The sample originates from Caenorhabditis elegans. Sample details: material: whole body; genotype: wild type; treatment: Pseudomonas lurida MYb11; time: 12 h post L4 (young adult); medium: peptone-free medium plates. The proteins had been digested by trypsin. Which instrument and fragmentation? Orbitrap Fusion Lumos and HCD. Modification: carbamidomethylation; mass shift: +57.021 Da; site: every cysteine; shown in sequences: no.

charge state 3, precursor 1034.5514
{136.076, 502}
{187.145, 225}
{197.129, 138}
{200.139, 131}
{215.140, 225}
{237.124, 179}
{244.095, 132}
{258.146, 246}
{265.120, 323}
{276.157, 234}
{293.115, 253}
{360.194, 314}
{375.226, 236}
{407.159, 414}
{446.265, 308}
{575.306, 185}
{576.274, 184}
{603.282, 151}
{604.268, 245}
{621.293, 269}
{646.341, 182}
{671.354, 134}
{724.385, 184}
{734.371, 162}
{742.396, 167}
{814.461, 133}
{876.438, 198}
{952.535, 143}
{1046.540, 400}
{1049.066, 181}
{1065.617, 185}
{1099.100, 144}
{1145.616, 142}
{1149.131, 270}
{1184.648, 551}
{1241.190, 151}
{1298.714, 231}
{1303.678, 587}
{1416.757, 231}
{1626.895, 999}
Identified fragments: 276.157 -> y2+ +EK; 375.226 -> y3+ +V; 446.265 -> y4+ +A; 575.306 -> y5+ +E; 646.341 -> y6+ +A; 876.438 -> y8+ +TE; 1046.540 -> y10+ +GL; 1145.616 -> y11+ +V; 1303.678 -> y13+ +GT; 1416.757 -> y14+ +I; 1626.895 -> y16+ +PL; 1049.066 -> y20++; 1149.131 -> y22++ +TV; 1184.648 -> y23++ +A; 1241.190 -> y24++ +I; 215.140 -> b2+ +LT; 621.293 -> b5+ +YEN; 734.371 -> b6+ +I; 258.146 -> y2-H2O+; 197.129 -> b2-H2O+; 360.194 -> b3-H2O+; 603.282 -> b5-H2O+; 604.268 -> b5-NH3+; 187.145 -> a2+; 237.124 -> internal TY-CO; 244.095 -> internal EN; 265.120 -> internal TY; 293.115 -> internal YE; 407.159 -> internal YEN; 136.076 -> imm. Y
Candidates, best first: {"LTYENIATVVFSHPLIGTVGLTEAEAVEK": "99%"}
Molecular formula: C141H225N33O45; Calculated monoisotopic mass: 3100.6332 Da; Precursor mass error: -0.3 ppm; Bond coverage: 16 of 28; Protein match: Glutathione reductase, mitochondrial (gsr-1, Q93379); Measured neutral mass: 3100.632 Da; Order not fixed by the main ion series: L1-T2, Y3-N5, T8-V9, V10-H13, P14-L15, G17-T18, G20-L21, T22-E23, E28-K29